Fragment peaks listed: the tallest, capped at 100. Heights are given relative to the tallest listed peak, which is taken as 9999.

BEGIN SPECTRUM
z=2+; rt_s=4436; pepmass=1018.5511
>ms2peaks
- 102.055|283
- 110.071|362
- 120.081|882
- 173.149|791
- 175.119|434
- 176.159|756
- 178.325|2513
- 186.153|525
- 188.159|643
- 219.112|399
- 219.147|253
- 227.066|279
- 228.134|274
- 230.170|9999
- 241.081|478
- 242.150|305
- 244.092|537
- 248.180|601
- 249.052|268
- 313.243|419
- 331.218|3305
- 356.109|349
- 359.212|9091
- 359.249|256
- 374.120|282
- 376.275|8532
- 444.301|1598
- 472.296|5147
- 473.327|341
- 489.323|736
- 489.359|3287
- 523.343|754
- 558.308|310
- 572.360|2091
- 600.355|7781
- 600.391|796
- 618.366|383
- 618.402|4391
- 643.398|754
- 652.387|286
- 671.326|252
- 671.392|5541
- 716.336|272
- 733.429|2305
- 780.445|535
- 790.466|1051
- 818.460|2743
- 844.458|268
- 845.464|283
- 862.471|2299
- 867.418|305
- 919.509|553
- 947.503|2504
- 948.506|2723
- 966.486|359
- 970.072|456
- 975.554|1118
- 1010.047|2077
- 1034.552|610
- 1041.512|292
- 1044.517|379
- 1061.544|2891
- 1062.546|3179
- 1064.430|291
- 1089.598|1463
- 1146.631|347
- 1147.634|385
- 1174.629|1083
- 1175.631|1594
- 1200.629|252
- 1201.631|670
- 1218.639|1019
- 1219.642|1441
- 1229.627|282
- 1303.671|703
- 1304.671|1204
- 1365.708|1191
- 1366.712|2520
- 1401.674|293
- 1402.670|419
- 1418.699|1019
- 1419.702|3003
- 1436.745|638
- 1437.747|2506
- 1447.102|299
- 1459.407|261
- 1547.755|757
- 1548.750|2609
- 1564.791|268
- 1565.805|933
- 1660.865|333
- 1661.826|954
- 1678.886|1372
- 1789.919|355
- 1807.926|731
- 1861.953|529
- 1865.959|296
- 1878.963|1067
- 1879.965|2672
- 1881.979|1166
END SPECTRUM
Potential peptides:
* (tmt)-ELQAFENIEDEIK(tmt), very high, 99%
PTMs: a TMT 6/10/11-plex tag on the N-terminus and a TMT 6/10/11-plex tag on K13; Elemental formula: C85[13C]8H148N18[15N]2O30; Calculated mass: 2035.0879 Da; Precursor mass error: -0.1 ppm; Cleavages seen: 12 of 12; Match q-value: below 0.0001; Source protein: Calsequestrin-1 (Casq1, O09165); Location: 169-181; Protein's organism: Mus musculus; Stretches of unproven order: none
Assigned peaks: 102.055 (imm E); 120.081 (imm F); 219.112 (internal AF); 228.134 (internal NI); 230.170 (intact tag); 242.150 (internal LQ); 244.092 (internal EN); 331.218 (a1); 356.109 (internal EDE-H2O); 359.212 (b1); 359.249 (y1-NH3); 374.120 (internal EDE); 376.275 (y1); 444.301 (a2); 472.296 (b2); 489.359 (y2); 572.360 (a3); 600.355 (b3); 600.391 (y3-H2O); 618.402 (y3); 643.398 (a4); 671.392 (b4); 733.429 (y4); 790.466 (a5); 818.460 (b5); 844.458 (y5-H2O); 845.464 (y5-H2O 13C); 862.471 (y5); 919.509 (a6); 947.503 (b6); 948.506 (b6 13C); 975.554 (y6); 1044.517 (b7-NH3); 1061.544 (b7); 1062.546 (b7 13C); 1089.598 (y7); 1146.631 (a8); 1147.634 (a8 13C); 1174.629 (b8); 1200.629 (y8-H2O); 1218.639 (y8); 1219.642 (y8 13C); 1303.671 (b9); 1365.708 (y9); 1401.674 (b10-NH3); 1402.670 (b10-NH3 13C); 1418.699 (b10); 1436.745 (y10); 1564.791 (y11); 1660.865 (y12-NH3)

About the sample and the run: Taxonomy: Mus musculus. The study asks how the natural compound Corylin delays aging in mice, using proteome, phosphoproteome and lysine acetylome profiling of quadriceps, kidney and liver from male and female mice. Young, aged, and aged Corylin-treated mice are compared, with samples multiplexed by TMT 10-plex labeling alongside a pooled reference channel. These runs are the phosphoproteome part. Experimental condition: strain: C57BL/6J; material: quadriceps muscle; extract: TiO2 phosphopeptide enrichment (acetyl-lysine flow-through); sex: female; mixed groups: young, aged, aged + Corylin, pooled reference. Enzyme: trypsin. The peptides were measured on Orbitrap Fusion Lumos.